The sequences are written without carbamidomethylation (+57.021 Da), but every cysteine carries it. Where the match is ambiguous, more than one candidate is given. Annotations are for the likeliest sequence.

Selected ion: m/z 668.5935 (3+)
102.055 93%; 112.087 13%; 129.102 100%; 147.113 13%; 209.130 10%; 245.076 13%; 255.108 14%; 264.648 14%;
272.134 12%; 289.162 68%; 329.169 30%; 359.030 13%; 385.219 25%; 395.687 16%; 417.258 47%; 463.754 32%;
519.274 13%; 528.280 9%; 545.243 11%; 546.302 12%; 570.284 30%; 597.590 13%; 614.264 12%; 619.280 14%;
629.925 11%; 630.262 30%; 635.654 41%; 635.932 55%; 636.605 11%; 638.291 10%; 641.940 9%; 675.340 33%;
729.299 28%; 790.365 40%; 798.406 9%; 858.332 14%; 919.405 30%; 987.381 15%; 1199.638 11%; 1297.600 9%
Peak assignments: y3 +GGR = 289.162, y4 +K = 417.258, y4++ = 209.130, y5 +E = 546.302, y6 +E = 675.340, y7 +D = 790.365, y7++ = 395.687, y8 +E = 919.405, b2 +DR = 272.134, b3 +I = 385.219, b4 +C = 545.243, y5-H2O = 528.280, y5-H2O++ = 264.648, y6-H2O++ = 329.169, b2-NH3 = 255.108, b5-H3PO4 = 614.264, b6-H3PO4 = 729.299, b7-H3PO4 = 858.332, b8-H3PO4 = 987.381, prec-H3PO4+++ = 635.932, internal DE = 245.076, E immonium = 102.055, R-NH3 immonium = 112.087
Top hit: DRICS[+79.9663]DEEEDEEKGGR [very strong, 99%]
Modified residues: phosphorylation on S5
Molecular formula: C73H119N24O38PS
Intensity explained: 62%
Backbone bonds with an ion: 9 of 15
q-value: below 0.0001
Observed mass: 2002.759 Da
Order not shown by the fragments: D1-R2, S5-E8, G14-R16

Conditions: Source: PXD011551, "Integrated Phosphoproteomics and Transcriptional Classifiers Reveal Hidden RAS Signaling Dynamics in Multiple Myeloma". Species of origin: Homo sapiens. The sample: health: multiple myeloma; strain: AMO-1; extract: phosphopeptide enrichment (Fe3+-IMAC). enzyme=trypsin. Spectra were acquired by HCD fragmentation; the instrument was Q Exactive Plus.